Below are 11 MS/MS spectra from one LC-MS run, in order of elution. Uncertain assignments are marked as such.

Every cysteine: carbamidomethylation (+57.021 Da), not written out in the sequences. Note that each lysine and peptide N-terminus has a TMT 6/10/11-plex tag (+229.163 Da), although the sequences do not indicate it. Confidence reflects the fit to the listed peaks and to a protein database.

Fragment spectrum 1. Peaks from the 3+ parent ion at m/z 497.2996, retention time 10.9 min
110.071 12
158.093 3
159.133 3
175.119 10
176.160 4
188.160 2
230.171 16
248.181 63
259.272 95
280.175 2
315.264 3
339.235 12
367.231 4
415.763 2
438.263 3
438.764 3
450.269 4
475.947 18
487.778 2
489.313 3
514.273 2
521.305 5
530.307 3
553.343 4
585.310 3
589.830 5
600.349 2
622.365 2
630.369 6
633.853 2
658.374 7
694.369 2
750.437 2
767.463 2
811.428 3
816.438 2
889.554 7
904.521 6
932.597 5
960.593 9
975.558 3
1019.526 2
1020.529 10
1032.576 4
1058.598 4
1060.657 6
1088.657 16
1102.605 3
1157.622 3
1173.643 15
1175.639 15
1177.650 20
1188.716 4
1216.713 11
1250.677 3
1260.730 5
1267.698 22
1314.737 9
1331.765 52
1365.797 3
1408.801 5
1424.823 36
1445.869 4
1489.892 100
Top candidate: SKTNAQQVR
Confidence: leaning
Labelled peaks: 158.093 (y1-NH3+); 175.119 (y1+); 230.171 (tag ion); 530.307 (y4+); 600.349 (b7-NH3++); 816.438 (y7+); 889.554 (b4+); 932.597 (a5+); 960.593 (b5+); 1060.657 (a6+); 1088.657 (b6+); 1188.716 (a7+); 1216.713 (b7+); 1489.892 (p+)

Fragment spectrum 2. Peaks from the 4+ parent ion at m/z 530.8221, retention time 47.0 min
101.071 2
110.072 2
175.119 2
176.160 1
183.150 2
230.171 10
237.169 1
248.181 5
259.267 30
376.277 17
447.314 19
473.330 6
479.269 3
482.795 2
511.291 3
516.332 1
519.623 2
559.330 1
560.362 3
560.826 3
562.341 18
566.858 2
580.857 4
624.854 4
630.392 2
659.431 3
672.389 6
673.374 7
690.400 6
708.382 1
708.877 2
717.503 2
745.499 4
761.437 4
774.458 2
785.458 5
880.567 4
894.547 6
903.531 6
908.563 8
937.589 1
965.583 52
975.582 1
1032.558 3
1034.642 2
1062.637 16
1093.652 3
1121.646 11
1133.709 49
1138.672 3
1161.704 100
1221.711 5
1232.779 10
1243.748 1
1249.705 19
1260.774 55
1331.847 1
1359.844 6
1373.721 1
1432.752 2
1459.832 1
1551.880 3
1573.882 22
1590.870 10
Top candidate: KSAYGPVVVAQN[+0.9840]AK
Confidence: confident
Organism: Bacillus subtilis
Labelled peaks: 101.071 (Q immonium); 230.171 (tag ion); 376.277 (y1+); 447.314 (y2+); 562.341 (y3+); 672.389 (y4-H2O+); 673.374 (y4-NH3+); 690.400 (y4+); 717.503 (a3+); 745.499 (b3+); 761.437 (y5+); 880.567 (a4+); 908.563 (b4+); 937.589 (a5+); 965.583 (b5+); 1034.642 (a6+); 1062.637 (b6+); 1133.709 (a7+); 1138.672 (y9-NH3+); 1161.704 (b7+); 1232.779 (a8+); 1243.748 (b8-NH3+); 1260.774 (b8+); 1331.847 (a9+); 1359.844 (b9+)

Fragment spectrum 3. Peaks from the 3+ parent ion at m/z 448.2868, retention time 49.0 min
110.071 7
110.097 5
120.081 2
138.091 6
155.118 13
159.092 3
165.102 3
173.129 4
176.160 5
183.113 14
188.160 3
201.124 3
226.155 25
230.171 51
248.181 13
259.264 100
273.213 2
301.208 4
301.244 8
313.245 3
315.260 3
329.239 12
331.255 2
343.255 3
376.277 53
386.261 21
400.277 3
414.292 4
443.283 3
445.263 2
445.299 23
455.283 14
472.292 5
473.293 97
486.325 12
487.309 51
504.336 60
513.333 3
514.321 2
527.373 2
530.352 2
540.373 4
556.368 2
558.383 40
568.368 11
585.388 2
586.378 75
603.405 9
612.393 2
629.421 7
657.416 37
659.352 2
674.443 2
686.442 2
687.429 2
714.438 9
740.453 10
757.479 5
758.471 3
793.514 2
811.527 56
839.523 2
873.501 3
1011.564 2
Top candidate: VGSLAT[-18.0106]VQK
Confidence: fairly confident
Organism: Bacillus subtilis
Labelled peaks: 155.118 (int(T[-18.0106]V-CO)); 165.102 (int(T[-18.0106]V-H2O)); 173.129 (int(SL-CO)); 183.113 (int(T[-18.0106]V)); 201.124 (int(SL)); 230.171 (tag ion); 301.244 (a1+); 329.239 (b1+); 376.277 (y1+); 386.261 (b2+); 445.299 (a3+); 455.283 (b3-H2O+); 473.293 (b3+); 486.325 (y2-H2O+); 487.309 (y2-NH3+); 504.336 (y2+); 558.383 (a4+); 568.368 (b4-H2O+); 586.378 (b4+); 603.405 (y3+); 629.421 (a5+); 657.416 (b5+); 686.442 (y4+); 740.453 (b6+); 757.479 (y5+); 811.527 (a7+); 839.523 (b7+)

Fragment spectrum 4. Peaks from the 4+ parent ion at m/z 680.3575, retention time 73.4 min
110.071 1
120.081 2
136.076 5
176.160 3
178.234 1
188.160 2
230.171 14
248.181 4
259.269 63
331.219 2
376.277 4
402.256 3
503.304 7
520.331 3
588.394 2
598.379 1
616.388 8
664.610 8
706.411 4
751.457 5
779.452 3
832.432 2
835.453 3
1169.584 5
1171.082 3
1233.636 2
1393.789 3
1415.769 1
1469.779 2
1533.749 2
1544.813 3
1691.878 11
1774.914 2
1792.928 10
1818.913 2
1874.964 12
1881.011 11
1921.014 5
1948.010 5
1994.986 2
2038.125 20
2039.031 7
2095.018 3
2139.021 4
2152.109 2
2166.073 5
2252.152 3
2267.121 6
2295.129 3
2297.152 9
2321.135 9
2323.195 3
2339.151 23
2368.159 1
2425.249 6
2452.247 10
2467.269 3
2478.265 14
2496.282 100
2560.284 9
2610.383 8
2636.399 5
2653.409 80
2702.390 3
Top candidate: TATIYM[+15.9949]TFENSKEWGSK plus a sodium ion in place of a proton (+21.982 Da), site not determined
Confidence: tentative
Labelled peaks: 120.081 (F immonium); 136.076 (Y immonium); 230.171 (tag ion); 331.219 (b1+); 376.277 (y1+); 402.256 (b2+); 503.304 (b3+); 520.331 (y3+); 588.394 (a4+); 598.379 (b4-H2O+); 616.388 (b4+); 706.411 (y4+); 751.457 (a5+); 779.452 (b5+); 835.453 (y5+); 1393.789 (y8+); 1544.813 (y9+); 1691.878 (y10+); 1774.914 (y11-H2O+); 1792.928 (y11+); 1994.986 (b13-H2O+); 2039.031 (y13-CH4SO+); 2152.109 (y14-CH4SO+)

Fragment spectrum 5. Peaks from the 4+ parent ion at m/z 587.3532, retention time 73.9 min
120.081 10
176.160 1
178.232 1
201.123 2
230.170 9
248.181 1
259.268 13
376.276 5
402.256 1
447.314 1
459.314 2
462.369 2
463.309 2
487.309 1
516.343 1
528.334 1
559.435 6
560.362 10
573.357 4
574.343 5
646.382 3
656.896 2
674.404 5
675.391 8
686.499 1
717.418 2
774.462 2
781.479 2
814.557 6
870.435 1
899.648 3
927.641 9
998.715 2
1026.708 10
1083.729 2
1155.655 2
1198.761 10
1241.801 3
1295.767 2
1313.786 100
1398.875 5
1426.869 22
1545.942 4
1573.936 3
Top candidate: KVQLVGDDLFVTNT[-18.0106]K
Confidence: leaning
Could also be: KVQLVGDDLFVT[-18.0106]NTK (doubtful)
Too few site-determining ions to place the modification firmly.
Organism: Bacillus subtilis
Labelled peaks (first sequence): 120.081 (F immonium); 201.123 (int(VT)); 230.170 (tag ion); 376.276 (y1+); 459.314 (y2+); 559.435 (a1+); 573.357 (y3+); 674.404 (y4+); 686.499 (b2+); 814.557 (b3+); 899.648 (a4+); 927.641 (b4+); 998.715 (a5+); 1026.708 (b5+); 1083.729 (b6+); 1198.761 (b7+); 1295.767 (b8-H2O+); 1313.786 (b8+); 1398.875 (a9+); 1426.869 (b9+); 1545.942 (a10+); 1573.936 (b10+)

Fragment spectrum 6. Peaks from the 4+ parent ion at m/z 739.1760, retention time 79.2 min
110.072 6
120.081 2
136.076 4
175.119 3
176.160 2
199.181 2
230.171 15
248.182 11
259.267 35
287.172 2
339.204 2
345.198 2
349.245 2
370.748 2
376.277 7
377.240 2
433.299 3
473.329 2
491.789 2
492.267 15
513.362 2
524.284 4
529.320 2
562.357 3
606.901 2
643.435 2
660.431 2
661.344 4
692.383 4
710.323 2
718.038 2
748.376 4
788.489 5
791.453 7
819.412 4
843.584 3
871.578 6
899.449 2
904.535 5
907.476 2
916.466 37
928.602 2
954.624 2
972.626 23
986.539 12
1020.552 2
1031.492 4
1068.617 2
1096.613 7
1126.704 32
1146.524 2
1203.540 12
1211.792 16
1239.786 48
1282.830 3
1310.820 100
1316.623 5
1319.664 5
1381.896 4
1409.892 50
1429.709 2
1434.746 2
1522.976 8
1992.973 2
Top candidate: KQGVTPGLAVILIGDDPASHSYVR at M+2
Confidence: confident
Organism: Bacillus subtilis
Labelled peaks: 110.072 (H immonium); 136.076 (Y immonium); 175.119 (y1+); 230.171 (tag ion); 339.204 (int(PGLA)); 349.245 (b2-H2O++); 524.284 (y4+); 661.344 (y5+); 748.376 (y6+); 819.412 (y7+); 843.584 (a4+); 871.578 (b4+); 916.466 (y8+); 954.624 (b5-H2O+); 972.626 (b5+); 1031.492 (y9+); 1126.704 (b7+); 1146.524 (y10+); 1203.540 (y11+); 1211.792 (a8+); 1239.786 (b8+); 1282.830 (a9+); 1310.820 (b9+); 1316.623 (y12+); 1381.896 (a10+); 1409.892 (b10+); 1429.709 (y13+); 1522.976 (b11+)

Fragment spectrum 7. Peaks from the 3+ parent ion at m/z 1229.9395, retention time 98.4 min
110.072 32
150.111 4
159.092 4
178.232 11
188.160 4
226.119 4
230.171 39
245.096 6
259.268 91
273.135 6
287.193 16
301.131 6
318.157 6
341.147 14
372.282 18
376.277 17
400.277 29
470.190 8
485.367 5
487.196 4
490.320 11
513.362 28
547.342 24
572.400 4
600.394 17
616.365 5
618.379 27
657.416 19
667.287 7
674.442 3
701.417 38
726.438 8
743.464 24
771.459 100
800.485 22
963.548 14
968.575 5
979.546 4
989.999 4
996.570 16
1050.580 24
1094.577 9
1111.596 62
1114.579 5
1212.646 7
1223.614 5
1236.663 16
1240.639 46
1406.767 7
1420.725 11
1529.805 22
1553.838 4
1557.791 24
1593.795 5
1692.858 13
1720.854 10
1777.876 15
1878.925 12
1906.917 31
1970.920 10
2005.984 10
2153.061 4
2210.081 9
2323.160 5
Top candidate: GILSGNLQDEPMHYGEVFGLWSYVM[+15.9949]AGNK at M+1
Confidence: tentative
Could also be: GILSGNLQ[+0.9840]DEPMHYGEVFGLWSYVM[+15.9949]AGNK (doubtful)
The extra dalton could be deamidation or an isotope peak.
Labelled peaks (first sequence): 110.072 (H immonium); 159.092 (W immonium); 230.171 (tag ion); 287.193 (b1+); 372.282 (a2+); 376.277 (y1+); 400.277 (b2+); 470.190 (int(QDEP)); 485.367 (a3+); 487.196 (int(HYGE)); 490.320 (y2+); 513.362 (b3+); 547.342 (y3+); 572.400 (a4+); 600.394 (b4+); 618.379 (y4+); 657.416 (b5+); 701.417 (y5-CH4SO+); 743.464 (a6+); 771.459 (b6+); 800.485 (y6-CH4SO+); 963.548 (y7-CH4SO+); 1050.580 (y8-CH4SO+); 1114.579 (y8+); 1223.614 (p-H2O+++); 1236.663 (y9-CH4SO+); 1406.767 (y11-CH4SO+); 1553.838 (y12-CH4SO+)

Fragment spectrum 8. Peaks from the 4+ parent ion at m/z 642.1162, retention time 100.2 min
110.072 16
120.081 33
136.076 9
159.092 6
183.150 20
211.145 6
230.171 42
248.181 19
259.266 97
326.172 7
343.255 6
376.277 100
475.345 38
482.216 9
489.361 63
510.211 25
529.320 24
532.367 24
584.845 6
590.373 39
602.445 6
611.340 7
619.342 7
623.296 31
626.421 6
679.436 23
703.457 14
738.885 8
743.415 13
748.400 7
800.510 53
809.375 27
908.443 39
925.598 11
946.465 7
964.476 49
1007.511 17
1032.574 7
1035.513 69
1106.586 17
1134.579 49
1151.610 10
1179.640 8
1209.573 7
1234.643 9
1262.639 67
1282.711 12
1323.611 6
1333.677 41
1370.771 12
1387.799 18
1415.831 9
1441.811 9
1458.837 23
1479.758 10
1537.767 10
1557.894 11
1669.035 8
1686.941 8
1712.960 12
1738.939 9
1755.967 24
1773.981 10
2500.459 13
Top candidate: AYFHTDAVQAFGLLPIDVK at M+2
Confidence: confident
Organism: Bacillus subtilis
Labelled peaks: 110.072 (H immonium); 120.081 (F immonium); 136.076 (Y immonium); 183.150 (int(LP-CO)); 211.145 (int(LP)); 230.171 (tag ion); 326.172 (int(PID)); 376.277 (y1+); 475.345 (y2+); 590.373 (y3+); 611.340 (b3+); 703.457 (y4+); 748.400 (b4+); 800.510 (y5+); 946.465 (b6-H2O+); 964.476 (b6+); 1007.511 (a7+); 1035.513 (b7+); 1106.586 (a8+); 1134.579 (b8+); 1234.643 (a9+); 1262.639 (b9+); 1333.677 (b10+); 1537.767 (b12+)

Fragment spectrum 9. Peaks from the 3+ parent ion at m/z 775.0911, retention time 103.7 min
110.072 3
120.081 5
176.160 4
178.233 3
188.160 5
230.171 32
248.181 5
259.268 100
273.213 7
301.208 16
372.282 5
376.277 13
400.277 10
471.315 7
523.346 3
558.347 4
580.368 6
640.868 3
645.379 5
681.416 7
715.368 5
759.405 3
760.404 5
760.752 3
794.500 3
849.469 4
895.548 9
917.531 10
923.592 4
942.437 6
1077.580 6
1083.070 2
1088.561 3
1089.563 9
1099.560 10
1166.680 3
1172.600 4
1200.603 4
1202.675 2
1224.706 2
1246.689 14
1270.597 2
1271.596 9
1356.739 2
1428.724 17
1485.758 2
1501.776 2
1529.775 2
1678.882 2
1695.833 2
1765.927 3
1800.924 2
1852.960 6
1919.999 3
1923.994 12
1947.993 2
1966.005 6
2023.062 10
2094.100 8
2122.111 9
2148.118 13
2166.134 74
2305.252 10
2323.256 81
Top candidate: AVASSFGLDTIDTLTGFK with a sodium ion in place of a proton (+21.982 Da); the site is not settled
Confidence: fairly confident
Organism: Bacillus subtilis
Labelled peaks: 120.081 (F immonium); 230.171 (tag ion); 273.213 (a1+); 301.208 (b1+); 372.282 (a2+); 376.277 (y1+); 400.277 (b2+); 471.315 (b3+); 523.346 (y2+); 558.347 (b4+); 580.368 (y3+); 645.379 (b5+); 681.416 (y4+); 794.500 (y5+); 849.469 (b7+); 895.548 (y6+); 1077.580 (b9+); 1246.689 (y9+); 1428.724 (b12+); 1501.776 (a13+); 1529.775 (b13+); 1678.882 (y13+); 1765.927 (y14+); 1800.924 (b16+); 1852.960 (y15+); 1919.999 (a17+); 1923.994 (y16+); 1947.993 (b17+); 2023.062 (y17+); 2323.256 (p+)

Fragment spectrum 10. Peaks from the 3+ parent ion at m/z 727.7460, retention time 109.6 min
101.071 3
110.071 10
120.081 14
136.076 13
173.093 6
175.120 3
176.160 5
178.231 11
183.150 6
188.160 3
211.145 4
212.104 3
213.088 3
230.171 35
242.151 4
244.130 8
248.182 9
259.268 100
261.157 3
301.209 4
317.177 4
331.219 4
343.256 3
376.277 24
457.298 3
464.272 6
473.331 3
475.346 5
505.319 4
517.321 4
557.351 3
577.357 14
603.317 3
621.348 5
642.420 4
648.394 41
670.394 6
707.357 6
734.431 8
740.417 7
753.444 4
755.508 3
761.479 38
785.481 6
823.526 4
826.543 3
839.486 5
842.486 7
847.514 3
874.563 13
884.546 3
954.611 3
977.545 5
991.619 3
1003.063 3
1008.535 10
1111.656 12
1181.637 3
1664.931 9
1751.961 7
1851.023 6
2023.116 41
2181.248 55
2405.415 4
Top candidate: unidentified

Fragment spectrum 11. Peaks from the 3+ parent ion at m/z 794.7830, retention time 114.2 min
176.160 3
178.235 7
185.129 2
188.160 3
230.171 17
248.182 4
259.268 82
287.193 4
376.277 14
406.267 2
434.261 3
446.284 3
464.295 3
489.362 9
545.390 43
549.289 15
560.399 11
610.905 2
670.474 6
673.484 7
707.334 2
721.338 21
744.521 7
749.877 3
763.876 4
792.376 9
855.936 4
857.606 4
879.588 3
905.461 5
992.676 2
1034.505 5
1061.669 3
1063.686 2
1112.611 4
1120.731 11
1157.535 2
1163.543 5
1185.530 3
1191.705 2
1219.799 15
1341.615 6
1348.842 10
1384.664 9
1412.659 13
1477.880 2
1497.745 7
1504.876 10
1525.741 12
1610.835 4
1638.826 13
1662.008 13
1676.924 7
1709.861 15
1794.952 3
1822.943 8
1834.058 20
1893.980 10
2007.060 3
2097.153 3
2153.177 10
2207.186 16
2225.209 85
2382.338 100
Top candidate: no peptide assigned

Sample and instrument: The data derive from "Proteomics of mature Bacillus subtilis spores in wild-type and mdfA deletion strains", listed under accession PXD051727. Organism: Bacillus subtilis PY79. The sample: strain: PY79; material: mature spores; extract: high pH reversed-phase peptide fraction; fraction: 6. Digestion: trypsin. MS/MS acquired on Orbitrap Fusion.